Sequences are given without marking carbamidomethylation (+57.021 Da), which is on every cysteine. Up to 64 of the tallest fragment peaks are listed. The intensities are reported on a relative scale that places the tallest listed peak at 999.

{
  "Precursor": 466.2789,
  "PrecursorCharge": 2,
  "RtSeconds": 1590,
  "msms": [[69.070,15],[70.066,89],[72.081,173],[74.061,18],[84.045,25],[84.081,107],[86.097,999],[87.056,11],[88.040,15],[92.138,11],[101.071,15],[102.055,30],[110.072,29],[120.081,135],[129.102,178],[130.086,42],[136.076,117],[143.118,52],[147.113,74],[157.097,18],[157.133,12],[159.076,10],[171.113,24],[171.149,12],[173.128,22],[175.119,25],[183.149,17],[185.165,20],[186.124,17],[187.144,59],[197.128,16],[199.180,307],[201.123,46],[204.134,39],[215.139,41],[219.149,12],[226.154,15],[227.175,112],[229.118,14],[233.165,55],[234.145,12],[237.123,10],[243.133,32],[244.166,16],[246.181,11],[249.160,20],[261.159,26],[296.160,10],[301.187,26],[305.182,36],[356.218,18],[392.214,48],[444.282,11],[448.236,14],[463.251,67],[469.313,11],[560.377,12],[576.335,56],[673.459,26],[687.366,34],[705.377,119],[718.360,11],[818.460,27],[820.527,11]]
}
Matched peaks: 147.113 is y(1), 204.134 is y(2), 305.182 is y(3), 392.214 is y(4), 463.251 is y(5), 576.335 is y(6), 705.377 is y(7), 818.460 is y(8), 227.175 is b(2), 356.218 is b(3), 129.102 is y(1)-H2O, 130.086 is y(1)-NH3, 186.124 is y(2)-H2O, 687.366 is y(7)-H2O, 199.180 is a(2), 159.076 is int AS, 215.139 is int LE-CO, 243.133 is int LE, 74.061 is Imm-T, 84.045 is Imm-E-H2O, 84.081 is Imm-K-NH3, 86.097 is Imm-L/I, 102.055 is Imm-E
Proposed peptide: LLEIASTGK [confident]
Chemical formula: C41H74N10O14; Precursor error: +5.0 ppm; From protein: Pyruvate flavodoxin/ferredoxin oxidoreductase domain protein (Cthe_2392, A3DI15); Protein positions: 374-382; Protein's organism: Acetivibrio thermocellus

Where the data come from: Sample conditions: organism: SEM1b microbial consortium (Ruminiclostridium thermocellum, Coprothermobacter proteolyticus, Methanothermobacter thermautotrophicus and others); material: cells from culture; medium: spruce cellulose medium; time: 23 h. Cleavage enzyme: trypsin. Fragment spectra were generated by HCD and measured on Q Exactive.